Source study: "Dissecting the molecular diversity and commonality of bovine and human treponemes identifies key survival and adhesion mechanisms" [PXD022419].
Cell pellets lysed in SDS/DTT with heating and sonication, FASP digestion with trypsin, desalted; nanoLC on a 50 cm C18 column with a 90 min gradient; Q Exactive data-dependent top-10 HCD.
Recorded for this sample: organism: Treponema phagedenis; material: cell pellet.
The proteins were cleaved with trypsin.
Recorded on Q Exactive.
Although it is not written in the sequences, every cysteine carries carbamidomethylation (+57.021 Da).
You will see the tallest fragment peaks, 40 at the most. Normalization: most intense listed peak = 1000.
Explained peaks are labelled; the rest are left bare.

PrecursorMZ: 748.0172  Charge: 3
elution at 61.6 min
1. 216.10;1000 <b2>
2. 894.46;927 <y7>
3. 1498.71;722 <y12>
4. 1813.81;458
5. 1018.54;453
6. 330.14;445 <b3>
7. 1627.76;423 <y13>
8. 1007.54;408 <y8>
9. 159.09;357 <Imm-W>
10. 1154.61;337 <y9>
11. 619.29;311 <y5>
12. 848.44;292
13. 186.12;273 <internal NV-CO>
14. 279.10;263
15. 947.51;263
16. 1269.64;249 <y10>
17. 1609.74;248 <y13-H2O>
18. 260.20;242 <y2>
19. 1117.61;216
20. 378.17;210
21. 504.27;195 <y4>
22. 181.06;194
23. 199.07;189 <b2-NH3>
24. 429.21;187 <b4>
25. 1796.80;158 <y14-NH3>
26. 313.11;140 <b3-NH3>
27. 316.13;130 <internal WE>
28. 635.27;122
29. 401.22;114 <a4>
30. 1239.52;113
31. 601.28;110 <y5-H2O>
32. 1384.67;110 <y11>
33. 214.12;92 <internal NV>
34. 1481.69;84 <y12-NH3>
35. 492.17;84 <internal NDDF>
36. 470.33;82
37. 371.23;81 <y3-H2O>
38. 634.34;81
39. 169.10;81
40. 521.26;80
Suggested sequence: SQNVWENDDFIFKDDEIK
ID confidence: very high
Modifications: none; Chemical formula: C100H144N24O35; Calculated monoisotopic mass: 2241.0226 Da; Intensity explained: 72%; Bonds covered: 13 of 17; Neutral mass: 2241.030 Da; Stretches of unproven order: S1-Q2, F12-K13, D15-E16, I17-K18